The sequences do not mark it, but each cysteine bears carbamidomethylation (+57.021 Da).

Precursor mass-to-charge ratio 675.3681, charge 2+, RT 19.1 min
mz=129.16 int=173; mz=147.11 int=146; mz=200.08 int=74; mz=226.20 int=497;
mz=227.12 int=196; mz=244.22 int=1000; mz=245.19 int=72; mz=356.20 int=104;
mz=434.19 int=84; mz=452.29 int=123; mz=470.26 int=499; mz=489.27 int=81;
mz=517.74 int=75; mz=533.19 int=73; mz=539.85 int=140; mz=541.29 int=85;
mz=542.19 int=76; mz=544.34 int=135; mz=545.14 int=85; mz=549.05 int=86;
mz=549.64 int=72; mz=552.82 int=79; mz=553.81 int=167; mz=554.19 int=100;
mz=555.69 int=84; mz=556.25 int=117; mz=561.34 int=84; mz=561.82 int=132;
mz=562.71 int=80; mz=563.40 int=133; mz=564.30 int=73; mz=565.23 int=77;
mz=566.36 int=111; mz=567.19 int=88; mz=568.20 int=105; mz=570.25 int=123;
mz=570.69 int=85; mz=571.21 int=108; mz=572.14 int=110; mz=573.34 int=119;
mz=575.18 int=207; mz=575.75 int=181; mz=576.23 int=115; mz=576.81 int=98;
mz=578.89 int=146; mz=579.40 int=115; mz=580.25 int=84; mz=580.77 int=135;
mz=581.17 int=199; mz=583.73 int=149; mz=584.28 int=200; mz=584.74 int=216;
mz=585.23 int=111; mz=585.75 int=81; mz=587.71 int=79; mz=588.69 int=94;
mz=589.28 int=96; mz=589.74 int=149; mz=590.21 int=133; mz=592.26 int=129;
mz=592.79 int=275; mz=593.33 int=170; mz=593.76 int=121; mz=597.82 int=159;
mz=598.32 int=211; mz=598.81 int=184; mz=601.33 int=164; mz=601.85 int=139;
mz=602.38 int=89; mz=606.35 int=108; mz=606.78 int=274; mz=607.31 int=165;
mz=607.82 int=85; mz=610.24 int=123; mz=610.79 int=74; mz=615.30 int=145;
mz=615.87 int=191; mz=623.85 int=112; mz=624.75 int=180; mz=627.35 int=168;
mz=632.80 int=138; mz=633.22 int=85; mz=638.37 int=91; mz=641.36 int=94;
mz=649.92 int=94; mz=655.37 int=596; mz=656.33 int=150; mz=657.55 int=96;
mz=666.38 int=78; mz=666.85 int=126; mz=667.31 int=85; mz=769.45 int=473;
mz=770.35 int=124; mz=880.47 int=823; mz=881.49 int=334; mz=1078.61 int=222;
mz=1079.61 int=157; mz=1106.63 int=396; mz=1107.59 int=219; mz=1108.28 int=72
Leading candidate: AQRGGGQPKPEPK
Match confidence: firm, 99%
Formula: C57H96N20O18 | From protein: Nucleoplasmin-like domain-containing protein (CHLRE_12g551050v5, A0A2K3D658) | Location: 254-266 | Neutral mass: 1348.722 Da | Residues the ladder does not order: A1-Q2, G6-Q7, K9-E11
Fragment matches: y1 147.11; y2 244.22; y5 598.32; y8 880.47; b2 200.08; b3 356.20; b7 655.37; b11 1106.63; y1-H2O 129.16; y2-H2O 226.20; b5-H2O or y4-H2O 452.29; y4 or b5 470.26; prec-H2O++ 666.38; b7 isotope 656.33; y8 isotope 881.49; b11 isotope 1107.59

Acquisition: The sample originates from Chlamydomonas reinhardtii. Affinity purification-mass spectrometry of Venus-3xFLAG-tagged chloroplast proteins in Chlamydomonas reinhardtii was used to map chloroplast protein-protein interactions. Each tagged bait line was purified twice from independently grown cultures, and co-purifying proteins were identified by LC-MS/MS. Proteolytic enzyme: trypsin. MS/MS acquired on Orbitrap Fusion Lumos. Fragment m/z values are accurate only to about 0.5.